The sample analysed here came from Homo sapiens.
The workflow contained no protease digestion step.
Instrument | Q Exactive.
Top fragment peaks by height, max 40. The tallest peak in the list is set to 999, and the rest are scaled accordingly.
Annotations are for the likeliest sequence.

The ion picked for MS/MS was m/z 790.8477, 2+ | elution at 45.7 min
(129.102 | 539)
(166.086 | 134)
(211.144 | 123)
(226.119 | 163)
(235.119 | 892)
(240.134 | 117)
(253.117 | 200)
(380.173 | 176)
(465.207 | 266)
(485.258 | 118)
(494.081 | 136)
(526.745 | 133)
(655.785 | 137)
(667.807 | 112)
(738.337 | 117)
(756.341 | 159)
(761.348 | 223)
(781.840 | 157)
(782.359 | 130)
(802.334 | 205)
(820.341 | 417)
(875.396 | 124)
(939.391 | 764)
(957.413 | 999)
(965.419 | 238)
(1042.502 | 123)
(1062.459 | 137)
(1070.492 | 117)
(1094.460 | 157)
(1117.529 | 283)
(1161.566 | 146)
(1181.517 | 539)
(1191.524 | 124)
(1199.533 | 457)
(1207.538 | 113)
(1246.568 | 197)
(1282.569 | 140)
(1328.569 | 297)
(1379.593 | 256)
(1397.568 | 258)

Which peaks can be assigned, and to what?
y_1 +F (166.09), y_2 +S (253.12), y_6 (761.35), b_2 +HP (235.12), b_6 (820.34), b_7 +H (957.41), b_8 +I (1070.49), b_9 +E (1199.53), b_10 +E (1328.57), y_10-CH4SO (1282.57), b_3-H2O (380.17), b_6-H2O (802.33), b_7-H2O (939.39), b_8-H2O++ (526.75), b_9-H2O (1181.52), b_10-H2O++ (655.79), b_11-H2O (1397.57), precursor-H2O++ (781.84)

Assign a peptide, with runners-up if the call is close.
HPYM[Oxidation]FQHIEESF (very strong, 99%)